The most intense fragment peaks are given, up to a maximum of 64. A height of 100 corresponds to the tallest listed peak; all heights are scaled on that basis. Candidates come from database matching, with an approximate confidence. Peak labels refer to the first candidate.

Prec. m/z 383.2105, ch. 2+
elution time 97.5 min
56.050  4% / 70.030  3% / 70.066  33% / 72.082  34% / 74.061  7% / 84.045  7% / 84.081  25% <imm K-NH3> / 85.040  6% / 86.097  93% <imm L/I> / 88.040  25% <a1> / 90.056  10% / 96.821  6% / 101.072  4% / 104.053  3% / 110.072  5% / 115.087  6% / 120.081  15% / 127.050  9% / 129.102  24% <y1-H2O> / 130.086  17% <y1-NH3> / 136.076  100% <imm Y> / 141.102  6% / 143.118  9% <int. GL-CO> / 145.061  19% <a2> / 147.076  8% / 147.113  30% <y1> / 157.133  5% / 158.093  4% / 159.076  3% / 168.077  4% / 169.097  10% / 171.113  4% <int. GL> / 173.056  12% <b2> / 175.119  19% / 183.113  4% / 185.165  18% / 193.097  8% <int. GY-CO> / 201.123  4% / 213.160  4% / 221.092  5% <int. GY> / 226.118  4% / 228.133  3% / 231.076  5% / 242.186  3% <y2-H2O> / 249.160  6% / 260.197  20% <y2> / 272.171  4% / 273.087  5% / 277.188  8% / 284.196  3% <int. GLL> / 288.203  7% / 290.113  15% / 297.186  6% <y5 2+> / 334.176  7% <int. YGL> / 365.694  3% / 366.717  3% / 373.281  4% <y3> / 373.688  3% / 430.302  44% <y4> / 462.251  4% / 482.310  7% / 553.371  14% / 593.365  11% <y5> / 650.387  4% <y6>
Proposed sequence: DGYGLLK
Posterior probability: 99%
Modified residues: none
Theoretical neutral mass: 764.4069 Da
Error: -0.5 ppm
Bond coverage: 6 of 6
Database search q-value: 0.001
Cleavage: one end was not made by the enzyme
Residues whose order the peaks leave open: none

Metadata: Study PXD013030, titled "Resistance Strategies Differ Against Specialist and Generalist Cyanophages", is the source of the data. Recorded for this sample: organism: Synechococcus; treatment: uninfected. Digested with trypsin. Mass spectrometer Q Exactive, fragmentation HCD.